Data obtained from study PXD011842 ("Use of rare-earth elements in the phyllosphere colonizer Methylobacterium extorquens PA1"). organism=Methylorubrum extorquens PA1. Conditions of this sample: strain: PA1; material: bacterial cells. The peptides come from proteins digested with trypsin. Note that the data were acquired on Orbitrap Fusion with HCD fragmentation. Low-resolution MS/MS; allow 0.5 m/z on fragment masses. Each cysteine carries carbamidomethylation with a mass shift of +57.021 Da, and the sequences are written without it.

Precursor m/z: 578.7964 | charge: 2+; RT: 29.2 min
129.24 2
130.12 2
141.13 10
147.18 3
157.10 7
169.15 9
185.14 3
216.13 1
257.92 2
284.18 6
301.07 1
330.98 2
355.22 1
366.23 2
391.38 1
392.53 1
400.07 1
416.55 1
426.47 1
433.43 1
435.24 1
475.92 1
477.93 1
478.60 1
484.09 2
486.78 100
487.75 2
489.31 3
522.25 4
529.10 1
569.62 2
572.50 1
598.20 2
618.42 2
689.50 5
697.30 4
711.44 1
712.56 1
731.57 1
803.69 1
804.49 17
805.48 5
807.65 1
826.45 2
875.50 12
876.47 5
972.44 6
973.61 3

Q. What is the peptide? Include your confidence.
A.
#1 LAPADAENVEK, near certain

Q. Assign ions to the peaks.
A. y1 at 147.18, y4 at 489.31, y6 at 689.50, y7 at 804.49, y8 at 875.50, y9 at 972.44, y9²⁺ at 486.78, b2 at 185.14, y1-H2O at 129.24, a2 at 157.10, y7 isotope at 805.48, y8 isotope at 876.47, y9 isotope at 973.61

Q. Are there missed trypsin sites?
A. No missed cleavages.

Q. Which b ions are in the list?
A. b2.